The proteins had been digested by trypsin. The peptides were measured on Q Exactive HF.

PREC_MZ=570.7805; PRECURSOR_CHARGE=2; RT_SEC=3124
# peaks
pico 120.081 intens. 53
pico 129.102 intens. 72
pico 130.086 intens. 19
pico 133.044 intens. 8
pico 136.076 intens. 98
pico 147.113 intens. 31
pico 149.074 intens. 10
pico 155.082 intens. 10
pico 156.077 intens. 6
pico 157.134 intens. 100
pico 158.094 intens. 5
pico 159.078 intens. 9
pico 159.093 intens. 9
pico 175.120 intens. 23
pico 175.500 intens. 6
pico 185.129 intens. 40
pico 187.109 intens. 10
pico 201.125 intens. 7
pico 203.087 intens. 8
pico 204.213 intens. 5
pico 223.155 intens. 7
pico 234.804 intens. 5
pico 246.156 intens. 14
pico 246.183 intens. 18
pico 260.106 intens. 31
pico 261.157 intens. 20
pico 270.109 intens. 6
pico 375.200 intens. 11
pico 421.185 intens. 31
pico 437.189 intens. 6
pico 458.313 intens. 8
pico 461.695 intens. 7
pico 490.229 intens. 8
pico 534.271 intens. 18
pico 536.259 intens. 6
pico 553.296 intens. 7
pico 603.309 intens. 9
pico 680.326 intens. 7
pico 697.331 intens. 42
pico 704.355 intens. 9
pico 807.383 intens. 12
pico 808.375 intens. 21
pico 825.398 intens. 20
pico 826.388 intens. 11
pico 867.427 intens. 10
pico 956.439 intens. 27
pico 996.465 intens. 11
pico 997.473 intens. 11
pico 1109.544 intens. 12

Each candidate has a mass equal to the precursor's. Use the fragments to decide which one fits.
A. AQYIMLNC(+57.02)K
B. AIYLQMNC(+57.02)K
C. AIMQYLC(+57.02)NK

AIMQYLC(+57.02)NK, labeled C.

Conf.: 0.99
Peak identities:
147.11 y1 +K
261.16 y2 +N
421.19 y3 +C(+57.02)
534.27 y4 +L
697.33 y5 +Y
825.40 y6 +Q
956.44 y7 +M
185.13 b2 +AI
129.10 y1-18
130.09 y1-17
808.38 y6-17
157.13 a2
260.11 int(MQ)
437.19 int(YLC(+57.02))
536.26 int(IMQY)
133.04 immonium C(cam)
136.08 immonium Y